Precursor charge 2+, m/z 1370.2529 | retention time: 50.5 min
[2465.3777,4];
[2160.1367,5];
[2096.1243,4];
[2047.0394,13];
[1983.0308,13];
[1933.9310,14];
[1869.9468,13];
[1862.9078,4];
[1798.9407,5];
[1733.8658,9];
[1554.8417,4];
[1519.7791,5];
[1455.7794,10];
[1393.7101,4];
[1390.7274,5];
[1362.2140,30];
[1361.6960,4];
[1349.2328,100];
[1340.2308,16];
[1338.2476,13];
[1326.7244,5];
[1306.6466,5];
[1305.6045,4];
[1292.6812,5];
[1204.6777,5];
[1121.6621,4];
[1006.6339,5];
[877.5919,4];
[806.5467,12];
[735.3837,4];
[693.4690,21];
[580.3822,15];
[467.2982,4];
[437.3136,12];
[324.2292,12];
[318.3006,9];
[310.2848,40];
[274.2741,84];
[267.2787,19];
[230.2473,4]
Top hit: AGKPLLIIAEDVEGEALATLVVNTM(+15.99)R
Estimated confidence: 0.90
Alternatives: none
PTMs: oxidation on M25
Molecular formula: C120H207N31O39S
Error: +0.9 ppm
Matched intensity: 39%
Backbone bonds with an ion: 11 of 25
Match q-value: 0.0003
Measured neutral mass: 2738.491 Da
Residues the ladder does not order: A1-L5, G14-E15, A16-L20, V21-R26
Explained peaks:
324.23  internal PLL
437.31  internal PLLI
467.30  b5
580.38  b6
693.47  b7
735.38  y6
806.55  b8
877.59  b9
1006.63  b10
1121.66  b11
1204.68  y11
1338.25  parent-CH4SO^2
1390.73  y13
1455.78  y14-CH4SO
1519.78  y14
1554.84  y15-CH4SO
1733.87  y16
1862.91  y17
1869.95  y18-CH4SO
1933.93  y18
1983.03  y19-CH4SO
2047.04  y19
2096.12  y20-CH4SO
2160.14  y20
2465.38  y23-H2O

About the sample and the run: The protease used was trypsin. MS instrument: Q Exactive | fragmentation: HCD.